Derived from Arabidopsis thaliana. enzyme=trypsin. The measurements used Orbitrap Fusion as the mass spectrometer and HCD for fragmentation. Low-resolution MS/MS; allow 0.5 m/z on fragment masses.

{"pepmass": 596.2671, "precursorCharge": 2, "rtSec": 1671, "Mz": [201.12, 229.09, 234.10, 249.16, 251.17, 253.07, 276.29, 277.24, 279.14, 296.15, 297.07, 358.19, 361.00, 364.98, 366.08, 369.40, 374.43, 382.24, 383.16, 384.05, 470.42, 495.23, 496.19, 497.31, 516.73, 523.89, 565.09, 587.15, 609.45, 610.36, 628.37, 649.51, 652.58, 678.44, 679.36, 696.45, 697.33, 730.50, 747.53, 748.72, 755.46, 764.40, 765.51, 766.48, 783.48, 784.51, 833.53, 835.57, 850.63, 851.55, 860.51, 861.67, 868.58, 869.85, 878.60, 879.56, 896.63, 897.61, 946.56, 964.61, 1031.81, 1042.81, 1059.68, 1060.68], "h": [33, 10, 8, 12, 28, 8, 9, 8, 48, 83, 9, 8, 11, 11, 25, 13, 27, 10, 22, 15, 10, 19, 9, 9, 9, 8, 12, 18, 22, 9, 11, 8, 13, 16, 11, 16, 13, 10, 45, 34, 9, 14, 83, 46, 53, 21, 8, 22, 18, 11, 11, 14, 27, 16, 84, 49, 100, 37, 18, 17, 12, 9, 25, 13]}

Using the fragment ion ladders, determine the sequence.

The precursor at m/z 596.2671, charge 2+, has a neutral mass of 1190.520 Da.

Reading the b ions from the N-terminus, with a proton (1.007) as the start:
b2 251.17: +250.16 = a gap that could be C + F, or C + M(+15.99), or H + L/I, or S + Y
b3 366.08: +114.91 = D
b4 495.23: +129.15 = E
b5 609.45: +114.22 = N
b6 696.45: +87.00 = S
b7 783.48: +87.03 = S
b8 896.63: +113.15 = L/I
b9 1059.68: +163.05 = Y
What is left from the last b ion to MH+ less water: 113.84 = N

Combined: (250.16 Da)DENSSLYN. These steps give only the mass of each gap. Leu and Ile weigh the same, so both are written L.

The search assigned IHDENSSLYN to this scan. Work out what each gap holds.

250.16: IH, 250.143 by calculation
The peptide's calculated mass is 1190.520 Da.

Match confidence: 99%
Fragment matches: {"251.17": "b_2", "296.15": "y_2", "366.08": "b_3", "495.23": "b_4", "609.45": "b_5", "610.36": "b_5 isotope", "678.44": "b_6-H2O", "696.45": "b_6", "783.48": "b_7", "784.51": "b_7 isotope", "896.63": "b_8", "897.61": "b_8 isotope", "1059.68": "b_9", "1060.68": "b_9 isotope"}